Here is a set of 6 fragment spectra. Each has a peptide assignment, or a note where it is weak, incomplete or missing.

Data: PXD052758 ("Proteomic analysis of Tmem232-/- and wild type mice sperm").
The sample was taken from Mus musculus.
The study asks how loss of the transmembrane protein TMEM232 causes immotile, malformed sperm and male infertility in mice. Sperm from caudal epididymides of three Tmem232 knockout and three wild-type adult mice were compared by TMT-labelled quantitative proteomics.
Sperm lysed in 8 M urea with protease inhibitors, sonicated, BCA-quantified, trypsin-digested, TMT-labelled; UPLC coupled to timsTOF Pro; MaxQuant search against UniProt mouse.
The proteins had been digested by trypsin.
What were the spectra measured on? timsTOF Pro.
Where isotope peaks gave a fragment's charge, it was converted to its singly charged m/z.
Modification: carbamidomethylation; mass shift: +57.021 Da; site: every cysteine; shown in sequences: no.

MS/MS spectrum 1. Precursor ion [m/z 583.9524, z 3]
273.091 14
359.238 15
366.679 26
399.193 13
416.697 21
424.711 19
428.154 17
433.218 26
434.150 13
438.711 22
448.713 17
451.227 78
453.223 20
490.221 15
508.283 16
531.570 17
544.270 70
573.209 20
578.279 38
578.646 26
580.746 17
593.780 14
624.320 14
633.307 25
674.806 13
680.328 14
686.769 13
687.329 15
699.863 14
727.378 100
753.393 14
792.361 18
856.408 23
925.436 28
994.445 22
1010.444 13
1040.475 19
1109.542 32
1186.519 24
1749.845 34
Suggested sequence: KTEQGPPSS[Dehydrated]EYIFER
ID confidence: moderate
Not ruled out: KTEQGPPS[Dehydrated]SEYIFER - very weak
Observed mass: 1748.835 Da
Peak identities for the first candidate:
y3-H2O+ 433.218
b9-H2O++ 438.711
y3+ 451.227
b5+ 544.270
parent-NH3+++ 578.279
b11++ 593.780
y12-H2O++ 687.329
y5+ 727.378
y6+ 856.408
y7+ 925.436
y8-H2O+ 994.445
y9+ 1109.542
b11+ 1186.519
parent+ 1749.845

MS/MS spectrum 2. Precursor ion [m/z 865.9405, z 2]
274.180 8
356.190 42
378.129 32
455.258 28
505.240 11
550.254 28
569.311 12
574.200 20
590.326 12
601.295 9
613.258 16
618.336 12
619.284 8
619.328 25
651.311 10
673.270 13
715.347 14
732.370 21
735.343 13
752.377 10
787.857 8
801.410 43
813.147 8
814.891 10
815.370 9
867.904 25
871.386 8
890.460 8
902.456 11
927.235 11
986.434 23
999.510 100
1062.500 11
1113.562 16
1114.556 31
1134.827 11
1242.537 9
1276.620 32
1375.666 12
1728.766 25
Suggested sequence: NIQVYNPTPN[Deamidated]SLDVR
ID confidence: strong
Modified residues: deamidation on N10 | Chemical formula: C75H119N21O26 | Precursor error: +1.7 ppm | Observed mass: 1729.866 Da | Stretches of unproven order: N1-I2, P9-R15
Peak identities:
b3+ 356.190
b4+ 455.258
internal QVYN 505.240
a5+ 590.326
b5-NH3+ 601.295
b5+ 618.336
b6-NH3+ 715.347
b6+ 732.370
y13++ 752.377
y7+ 801.410
y8+ 902.456
y9+ 999.510
y10+ 1113.562
y11+ 1276.620
y12+ 1375.666

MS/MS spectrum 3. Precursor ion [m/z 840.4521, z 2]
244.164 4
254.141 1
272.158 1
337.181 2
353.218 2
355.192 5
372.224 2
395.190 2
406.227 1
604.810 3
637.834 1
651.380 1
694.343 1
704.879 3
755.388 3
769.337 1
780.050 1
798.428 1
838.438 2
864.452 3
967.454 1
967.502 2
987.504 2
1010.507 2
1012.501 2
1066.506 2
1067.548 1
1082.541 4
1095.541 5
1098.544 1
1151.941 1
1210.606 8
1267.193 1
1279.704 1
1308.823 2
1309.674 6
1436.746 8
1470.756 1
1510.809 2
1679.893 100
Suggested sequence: GLTVVQAFQELVEPK, carrying a sodium ion in place of a proton (+21.982 Da) at an undetermined site
ID confidence: strong
Observed mass: 1678.890 Da
Peak identities:
y2+ 244.164
b3+ 272.158
b4-H2O+ 353.218
y3-H2O+ 355.192
b7-H2O+ 651.380
y12++ 704.879
y13++ 755.388
y7+ 864.452
a10+ 1067.548
y9+ 1082.541
b10+ 1095.541
y10+ 1210.606
y11+ 1309.674
b13+ 1436.746
parent+ 1679.893

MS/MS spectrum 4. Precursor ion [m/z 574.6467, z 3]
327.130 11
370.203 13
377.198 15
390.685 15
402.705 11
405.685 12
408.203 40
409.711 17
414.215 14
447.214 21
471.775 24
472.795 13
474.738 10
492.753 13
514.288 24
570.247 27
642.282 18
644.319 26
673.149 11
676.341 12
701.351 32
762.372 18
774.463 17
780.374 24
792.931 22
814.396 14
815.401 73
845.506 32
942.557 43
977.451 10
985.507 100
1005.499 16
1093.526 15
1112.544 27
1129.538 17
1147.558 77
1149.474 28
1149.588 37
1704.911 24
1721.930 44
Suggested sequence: HSCGKPIPACVVLKR
ID confidence: strong
Modified residues: only the fixed ones | Chemical formula: C74H128N24O19S2 | Precursor error: -2.7 ppm | Observed mass: 1720.918 Da | Cleavage: one end was not made by the enzyme | Stretches of unproven order: S2-K5, P6-I7, C10-R15
Peak identities:
y8++ 471.775
b9++ 474.738
b5+ 570.247
b13-H2O++ 701.351
b7-H2O+ 762.372
y6+ 774.463
b7+ 780.374
y14++ 792.931
y7+ 845.506
y8+ 942.557
parent+ 1721.930

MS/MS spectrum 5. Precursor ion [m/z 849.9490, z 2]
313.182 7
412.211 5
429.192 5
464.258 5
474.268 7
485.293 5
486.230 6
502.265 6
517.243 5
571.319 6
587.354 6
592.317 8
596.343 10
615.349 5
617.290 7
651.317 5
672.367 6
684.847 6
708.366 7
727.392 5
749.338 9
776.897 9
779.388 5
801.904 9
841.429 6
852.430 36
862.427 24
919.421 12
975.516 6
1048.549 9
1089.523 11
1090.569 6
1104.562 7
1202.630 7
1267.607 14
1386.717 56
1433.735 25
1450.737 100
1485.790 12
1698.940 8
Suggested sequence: VNVPSVQILN[Deamidated]LSSDGR
ID confidence: moderate
Observed mass: 1697.883 Da
Peak identities:
b3+ 313.182
b6+ 596.343
y6-NH3+ 617.290
y13-H2O++ 684.847
y7+ 749.338
parent-NH3++ 841.429
y8+ 862.427
y9+ 975.516
b10-NH3+ 1048.549
y11+ 1202.630
y13+ 1386.717
b14-NH3+ 1450.737
y14+ 1485.790

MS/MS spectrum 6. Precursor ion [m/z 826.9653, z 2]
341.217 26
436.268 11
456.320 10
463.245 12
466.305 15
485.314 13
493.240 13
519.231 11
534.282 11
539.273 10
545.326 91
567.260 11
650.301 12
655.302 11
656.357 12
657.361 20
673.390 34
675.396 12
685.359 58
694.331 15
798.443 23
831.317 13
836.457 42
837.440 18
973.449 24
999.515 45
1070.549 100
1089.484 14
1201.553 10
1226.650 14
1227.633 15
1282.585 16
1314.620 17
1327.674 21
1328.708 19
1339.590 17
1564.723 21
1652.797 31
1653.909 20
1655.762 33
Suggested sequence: ILVTGVAYYQPSLTK
ID confidence: very strong
Modified residues: none | Chemical formula: C78H125N17O22 | Precursor error: -1.5 ppm | Observed mass: 1651.916 Da | Cleavage: one end was not made by the enzyme | Stretches of unproven order: I1-V3, G5-V6, P11-K15
Peak identities:
b5-H2O+ 466.305
y5+ 545.326
y6-NH3+ 656.357
y6+ 673.390
y7+ 836.457
y8+ 999.515
y9+ 1070.549
y11+ 1226.650
y12+ 1327.674